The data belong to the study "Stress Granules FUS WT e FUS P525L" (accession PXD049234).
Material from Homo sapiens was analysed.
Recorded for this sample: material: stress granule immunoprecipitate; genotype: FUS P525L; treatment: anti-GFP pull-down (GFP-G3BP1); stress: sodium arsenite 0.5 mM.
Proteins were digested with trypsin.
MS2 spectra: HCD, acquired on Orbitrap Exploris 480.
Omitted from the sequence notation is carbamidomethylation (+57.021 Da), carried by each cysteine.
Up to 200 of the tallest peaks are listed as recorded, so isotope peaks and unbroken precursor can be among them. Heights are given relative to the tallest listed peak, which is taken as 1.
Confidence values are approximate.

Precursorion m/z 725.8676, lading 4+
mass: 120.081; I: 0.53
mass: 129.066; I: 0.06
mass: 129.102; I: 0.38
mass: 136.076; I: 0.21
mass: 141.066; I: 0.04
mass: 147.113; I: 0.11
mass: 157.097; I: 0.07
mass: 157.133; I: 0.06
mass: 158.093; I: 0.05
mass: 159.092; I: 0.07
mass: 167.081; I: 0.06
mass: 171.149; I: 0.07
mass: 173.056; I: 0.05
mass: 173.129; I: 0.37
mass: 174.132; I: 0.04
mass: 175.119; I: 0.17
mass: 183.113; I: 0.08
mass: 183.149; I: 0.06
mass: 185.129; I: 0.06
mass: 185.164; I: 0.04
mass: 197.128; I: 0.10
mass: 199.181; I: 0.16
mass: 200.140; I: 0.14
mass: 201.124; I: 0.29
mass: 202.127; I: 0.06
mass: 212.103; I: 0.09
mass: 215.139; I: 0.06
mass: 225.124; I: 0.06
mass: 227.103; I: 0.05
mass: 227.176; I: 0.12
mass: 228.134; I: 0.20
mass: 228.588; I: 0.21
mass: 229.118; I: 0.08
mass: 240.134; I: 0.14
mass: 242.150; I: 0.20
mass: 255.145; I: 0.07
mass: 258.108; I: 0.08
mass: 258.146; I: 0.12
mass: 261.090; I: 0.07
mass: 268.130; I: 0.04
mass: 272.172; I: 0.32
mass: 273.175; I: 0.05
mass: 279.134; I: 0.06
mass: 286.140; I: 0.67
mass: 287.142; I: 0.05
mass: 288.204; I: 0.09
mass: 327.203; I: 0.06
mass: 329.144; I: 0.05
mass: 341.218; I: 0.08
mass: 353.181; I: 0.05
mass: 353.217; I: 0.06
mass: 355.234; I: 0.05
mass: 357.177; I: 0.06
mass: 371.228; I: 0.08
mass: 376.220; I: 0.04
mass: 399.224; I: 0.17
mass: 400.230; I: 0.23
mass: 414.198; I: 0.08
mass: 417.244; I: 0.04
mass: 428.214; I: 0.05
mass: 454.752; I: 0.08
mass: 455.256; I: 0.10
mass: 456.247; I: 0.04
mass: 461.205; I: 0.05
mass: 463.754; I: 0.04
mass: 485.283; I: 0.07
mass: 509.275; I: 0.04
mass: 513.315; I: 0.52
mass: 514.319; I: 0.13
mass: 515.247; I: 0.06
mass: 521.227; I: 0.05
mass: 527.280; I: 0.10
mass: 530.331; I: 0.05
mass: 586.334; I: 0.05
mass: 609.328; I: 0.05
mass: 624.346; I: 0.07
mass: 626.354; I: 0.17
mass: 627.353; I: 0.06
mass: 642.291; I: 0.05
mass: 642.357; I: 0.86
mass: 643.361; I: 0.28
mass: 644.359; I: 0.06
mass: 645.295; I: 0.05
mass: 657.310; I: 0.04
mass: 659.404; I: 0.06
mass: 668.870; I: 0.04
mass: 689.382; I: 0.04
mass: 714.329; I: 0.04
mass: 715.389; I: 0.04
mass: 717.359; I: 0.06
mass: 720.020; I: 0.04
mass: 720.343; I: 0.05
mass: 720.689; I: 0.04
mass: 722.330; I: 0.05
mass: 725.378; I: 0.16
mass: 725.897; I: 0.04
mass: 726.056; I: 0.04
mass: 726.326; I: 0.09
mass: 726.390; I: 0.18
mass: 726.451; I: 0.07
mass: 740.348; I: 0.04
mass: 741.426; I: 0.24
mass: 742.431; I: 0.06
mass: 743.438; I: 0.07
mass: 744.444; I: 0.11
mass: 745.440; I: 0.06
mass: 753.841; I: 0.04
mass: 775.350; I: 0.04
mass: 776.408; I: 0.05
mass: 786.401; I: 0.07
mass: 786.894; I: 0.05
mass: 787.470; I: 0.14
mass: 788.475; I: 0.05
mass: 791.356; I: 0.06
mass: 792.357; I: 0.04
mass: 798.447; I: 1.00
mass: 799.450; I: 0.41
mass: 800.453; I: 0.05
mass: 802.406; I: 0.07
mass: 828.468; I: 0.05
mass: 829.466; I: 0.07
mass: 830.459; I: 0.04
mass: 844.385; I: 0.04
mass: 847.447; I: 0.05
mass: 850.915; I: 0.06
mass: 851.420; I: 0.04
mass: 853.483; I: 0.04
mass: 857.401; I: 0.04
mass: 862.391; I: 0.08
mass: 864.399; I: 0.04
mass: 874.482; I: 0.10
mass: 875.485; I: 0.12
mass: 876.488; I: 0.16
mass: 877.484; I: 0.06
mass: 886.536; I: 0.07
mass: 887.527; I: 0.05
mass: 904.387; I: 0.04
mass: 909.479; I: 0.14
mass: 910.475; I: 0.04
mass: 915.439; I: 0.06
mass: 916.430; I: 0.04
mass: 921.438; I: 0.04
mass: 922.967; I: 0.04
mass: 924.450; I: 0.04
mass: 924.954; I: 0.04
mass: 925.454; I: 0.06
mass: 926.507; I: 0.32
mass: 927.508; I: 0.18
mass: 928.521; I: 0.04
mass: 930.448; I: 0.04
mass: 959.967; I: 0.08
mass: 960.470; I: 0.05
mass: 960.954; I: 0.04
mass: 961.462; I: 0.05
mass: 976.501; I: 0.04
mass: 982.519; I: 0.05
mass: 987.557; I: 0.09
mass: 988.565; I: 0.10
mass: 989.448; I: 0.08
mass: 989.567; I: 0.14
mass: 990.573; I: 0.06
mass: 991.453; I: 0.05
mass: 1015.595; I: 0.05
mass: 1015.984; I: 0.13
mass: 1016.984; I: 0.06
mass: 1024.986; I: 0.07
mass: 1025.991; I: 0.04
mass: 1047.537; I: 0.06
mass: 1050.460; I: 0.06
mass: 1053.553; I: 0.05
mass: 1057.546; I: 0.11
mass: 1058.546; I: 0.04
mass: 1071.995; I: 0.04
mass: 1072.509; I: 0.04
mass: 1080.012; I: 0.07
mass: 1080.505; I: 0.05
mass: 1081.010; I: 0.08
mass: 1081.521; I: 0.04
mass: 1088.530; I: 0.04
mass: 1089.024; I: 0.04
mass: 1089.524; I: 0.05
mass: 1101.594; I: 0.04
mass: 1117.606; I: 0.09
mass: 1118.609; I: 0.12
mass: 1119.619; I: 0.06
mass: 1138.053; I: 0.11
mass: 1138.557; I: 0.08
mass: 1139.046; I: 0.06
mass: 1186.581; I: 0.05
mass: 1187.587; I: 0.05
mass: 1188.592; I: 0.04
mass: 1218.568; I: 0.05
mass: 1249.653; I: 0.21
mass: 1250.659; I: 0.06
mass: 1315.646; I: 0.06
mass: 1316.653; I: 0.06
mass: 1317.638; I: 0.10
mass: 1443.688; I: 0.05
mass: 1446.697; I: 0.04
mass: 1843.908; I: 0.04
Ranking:
- GDLLQVVQEAFEKEQEMQGVELQPR | 99%
Elemental formula: C125H202N34O43S | Error: +0.9 ppm | Matched intensity: 57% | Bonds covered: 22 of 24 | Source protein: Pericentrin (PCNT, O95613) | Neutral mass: 2899.441 Da
Fragment assignments: imm(F) 120.081, internal GV-CO 129.102, internal GV 157.097, y(1)-NH3 158.093, b(2) 173.056, y(1) 175.119, internal LL-CO 199.181, internal QV-CO 200.140, internal LL 227.176, internal QV 228.134, internal DL 229.118, internal LQ 242.150, y(2)-NH3 255.145, internal QE 258.108, a(3) 258.146, internal EM 261.090, b(3)-H2O 268.130, y(2) 272.172, y(2) M+1 273.175, b(3) 286.140, b(3) M+1 287.142, internal QVV 327.203, internal QEA 329.144, internal LQV 341.218, internal LLQ 355.234, internal VQE 357.177, a(4) 371.228, b(4) 399.224, y(3) 400.230, internal QGVE 414.198, internal VQEA 428.214, y(8)-H2O++ 454.752, internal VVQE 456.247, y(8)++ 463.754, b(5)-H2O 509.275, y(4) 513.315, y(4) M+1 514.319, internal EKEQ 515.247, b(5) 527.280, b(6)-NH3 609.328, y(5)-H2O 624.346, b(6) 626.354, b(6) M+1 627.353, y(5) 642.357, y(5) M+1 643.361, y(5) M+2 644.359, y(6) 741.426, y(6) M+1 742.431, y(13)++ 786.401, y(7) 798.447, y(7) M+1 799.450, y(7) M+2 800.453, y(14)++ 850.915, y(14)++ M+1 851.420, b(8) 853.483, y(8)-NH3 909.479, y(8)-NH3 M+1 910.475, y(15)-H2O++ 915.439, y(15)++ 924.450, y(15)++ M+1 924.954, y(15)++ M+2 925.454, y(8) 926.507, y(8) M+1 927.508, y(16)++ 959.967, y(16)++ M+1 960.470, b(9) 982.519, y(17)-NH3++ 1015.984, b(10) 1053.553, y(9) 1057.546, y(9) M+1 1058.546, b(19)-NH3++ 1071.995, y(18)-NH3++ 1080.012, y(18)-NH3++ M+1 1080.505, y(18)-NH3++ M+2 1081.010, y(18)-NH3++ M+3 1081.521, y(18)++ 1088.530, y(18)++ M+1 1089.024, y(18)++ M+2 1089.524, y(19)++ 1138.053, y(19)++ M+1 1138.557, y(10) 1186.581, y(20)++ 1187.587, y(12) 1443.688, b(16) 1843.908
Further peaks fit a co-eluting peptide: SIMELMNVLELR (2+, m/z 724.39): b(2) 201.124, y(2) 288.204, y(3) 417.244, b(4) 461.205, y(4) 530.331, y(6) 743.438, y(7) 874.482